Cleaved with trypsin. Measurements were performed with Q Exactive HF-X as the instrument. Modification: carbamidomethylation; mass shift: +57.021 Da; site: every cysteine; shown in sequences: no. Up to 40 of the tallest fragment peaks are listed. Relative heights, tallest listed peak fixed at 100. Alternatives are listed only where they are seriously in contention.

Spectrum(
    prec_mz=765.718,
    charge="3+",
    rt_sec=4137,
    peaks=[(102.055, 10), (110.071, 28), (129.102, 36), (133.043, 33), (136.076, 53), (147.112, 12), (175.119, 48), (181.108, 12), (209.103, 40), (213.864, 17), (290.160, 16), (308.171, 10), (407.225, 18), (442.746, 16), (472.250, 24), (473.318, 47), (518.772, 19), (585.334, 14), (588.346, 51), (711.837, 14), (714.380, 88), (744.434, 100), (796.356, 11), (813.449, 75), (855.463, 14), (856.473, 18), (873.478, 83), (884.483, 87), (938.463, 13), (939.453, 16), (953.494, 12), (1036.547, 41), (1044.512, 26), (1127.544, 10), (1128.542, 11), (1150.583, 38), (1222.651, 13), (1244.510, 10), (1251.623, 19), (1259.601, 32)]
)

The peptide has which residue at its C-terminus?
R, that is, arginine.

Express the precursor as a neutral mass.
The expression (m/z − 1.00728) × 3 evaluates to 2294.132 Da.

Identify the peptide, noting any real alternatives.
IRSDIEVACTNYEGVDAVKR
Confidence: confident

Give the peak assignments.
102.055 → imm. E
133.043 → imm. C(cam)
136.076 → imm. Y
175.119 → y1
407.225 → b7^2+
442.746 → b8^2+
472.250 → b4
473.318 → y4
518.772 → y9^2+
585.334 → b5
588.346 → y5
711.837 → b12^2+
714.380 → b6
744.434 → y7
796.356 → b14-NH3^2+
813.449 → b7
855.463 → y8-H2O
873.478 → y8
884.483 → b8
1036.547 → y9
1044.512 → b9
1127.544 → b10-H2O
1128.542 → b10-NH3
1150.583 → y10
1251.623 → y11
1259.601 → b11

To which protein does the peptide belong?
Eukaryotic translation initiation factor 2 subunit 1 (DPMN_091790, A0A9D4R116, Dreissena polymorpha), residues 109 to 128.

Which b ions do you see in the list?
b4, b5, b6, b7, b8, b9, b11 and b12.

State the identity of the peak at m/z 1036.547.
The peak at m/z 1036.547 comes from y9, that is, the last 9 residues (YEGVDAVKR), charge 1+.